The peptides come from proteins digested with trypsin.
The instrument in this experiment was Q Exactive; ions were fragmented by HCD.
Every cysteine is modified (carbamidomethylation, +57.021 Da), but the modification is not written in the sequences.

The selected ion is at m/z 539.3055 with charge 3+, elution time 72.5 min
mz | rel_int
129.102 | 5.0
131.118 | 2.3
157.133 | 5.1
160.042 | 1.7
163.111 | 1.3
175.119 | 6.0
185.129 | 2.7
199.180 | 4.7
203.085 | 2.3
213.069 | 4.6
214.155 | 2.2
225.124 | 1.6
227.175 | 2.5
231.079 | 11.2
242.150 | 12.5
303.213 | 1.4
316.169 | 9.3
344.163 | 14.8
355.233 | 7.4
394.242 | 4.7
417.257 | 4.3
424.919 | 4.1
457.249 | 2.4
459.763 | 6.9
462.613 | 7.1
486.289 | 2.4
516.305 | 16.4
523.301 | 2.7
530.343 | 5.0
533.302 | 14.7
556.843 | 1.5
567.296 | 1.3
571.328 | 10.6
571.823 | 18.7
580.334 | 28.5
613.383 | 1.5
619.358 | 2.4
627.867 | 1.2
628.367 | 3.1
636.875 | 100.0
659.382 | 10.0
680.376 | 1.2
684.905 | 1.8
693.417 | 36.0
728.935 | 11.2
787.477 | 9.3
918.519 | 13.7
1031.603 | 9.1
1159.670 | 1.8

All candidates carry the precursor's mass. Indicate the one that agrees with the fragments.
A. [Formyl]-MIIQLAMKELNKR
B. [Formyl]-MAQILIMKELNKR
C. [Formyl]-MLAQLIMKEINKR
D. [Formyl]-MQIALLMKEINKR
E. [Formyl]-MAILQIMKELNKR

(E)
A count of matched b and y ions gives 11 for A, 15 for B, 15 for C, 13 for D and 20 for E.

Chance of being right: 0.85
Fragment ions: 175.12 is y1, 303.21 is y2, 417.26 is y3, 530.34 is y4, 659.38 is y5, 787.48 is y6, 394.24 is y6²⁺, 918.52 is y7, 459.76 is y7²⁺, 1031.60 is y8, 516.31 is y8²⁺, 1159.67 is y9, 580.33 is y9²⁺, 636.88 is y10²⁺, 424.92 is y10³⁺, 693.42 is y11²⁺, 462.61 is y11³⁺, 728.94 is y12²⁺, 160.04 is b1, 231.08 is b2, 344.16 is b3, 457.25 is b4, 571.33 is y9-H2O²⁺, 571.82 is y9-NH3²⁺, 627.87 is y10-H2O²⁺, 628.37 is y10-NH3²⁺, 684.91 is y11-NH3²⁺, 213.07 is b2-H2O, 567.30 is b5-H2O, 680.38 is b6-H2O, 203.09 is a2, 316.17 is a3, 533.30 is prec-H2O³⁺, 157.13 is int(AI-CO), 185.13 is int(AI), 199.18 is int(IL-CO), 214.16 is int(LQ-CO), 227.18 is int(IL), 242.15 is int(LQ), 355.23 is int(ILQ)